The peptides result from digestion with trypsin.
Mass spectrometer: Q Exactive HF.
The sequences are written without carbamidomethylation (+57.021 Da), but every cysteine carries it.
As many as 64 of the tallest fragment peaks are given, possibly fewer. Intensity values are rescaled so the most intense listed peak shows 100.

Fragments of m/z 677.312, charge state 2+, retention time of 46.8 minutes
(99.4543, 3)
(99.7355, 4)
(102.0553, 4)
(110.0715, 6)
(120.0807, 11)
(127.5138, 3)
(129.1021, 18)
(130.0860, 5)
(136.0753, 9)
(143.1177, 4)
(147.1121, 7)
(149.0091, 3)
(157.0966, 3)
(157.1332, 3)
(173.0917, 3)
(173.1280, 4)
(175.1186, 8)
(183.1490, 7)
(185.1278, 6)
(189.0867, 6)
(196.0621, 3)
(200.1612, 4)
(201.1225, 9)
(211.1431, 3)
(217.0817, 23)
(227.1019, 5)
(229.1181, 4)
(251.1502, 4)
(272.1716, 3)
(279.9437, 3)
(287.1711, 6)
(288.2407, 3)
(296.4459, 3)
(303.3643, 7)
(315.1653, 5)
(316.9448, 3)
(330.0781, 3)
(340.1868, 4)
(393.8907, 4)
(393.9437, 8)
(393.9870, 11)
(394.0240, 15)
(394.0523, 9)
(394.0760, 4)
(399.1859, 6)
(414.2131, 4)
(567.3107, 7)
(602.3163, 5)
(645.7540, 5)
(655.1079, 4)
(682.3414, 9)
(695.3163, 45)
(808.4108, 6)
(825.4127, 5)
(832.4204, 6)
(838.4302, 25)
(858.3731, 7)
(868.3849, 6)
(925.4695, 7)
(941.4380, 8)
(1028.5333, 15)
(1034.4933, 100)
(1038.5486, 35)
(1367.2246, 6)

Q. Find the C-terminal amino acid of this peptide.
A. R, arginine.

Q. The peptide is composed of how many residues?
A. It has 11 residues.

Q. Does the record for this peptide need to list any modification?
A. Yes; oxidation on M3.

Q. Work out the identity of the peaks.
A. 102.06 = Imm-E | 136.08 = Imm-Y | 173.09 = b2+ | 175.12 = y1+ | 340.19 = PEI internal | 695.32 = y5+ | 1034.49 = y8+

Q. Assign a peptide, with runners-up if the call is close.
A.
1. TAM[Oxidation]PEIPEYMR	firm

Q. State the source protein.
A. alpha-L-fucosidase (A0A3Q0KP50), residues 83 to 93.

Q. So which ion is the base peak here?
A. m/z 1034.4933 is due to y8+, that is, the last 8 residues (PEIPEYMR), charge 1+.

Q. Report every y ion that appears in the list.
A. y1, y5 and y8.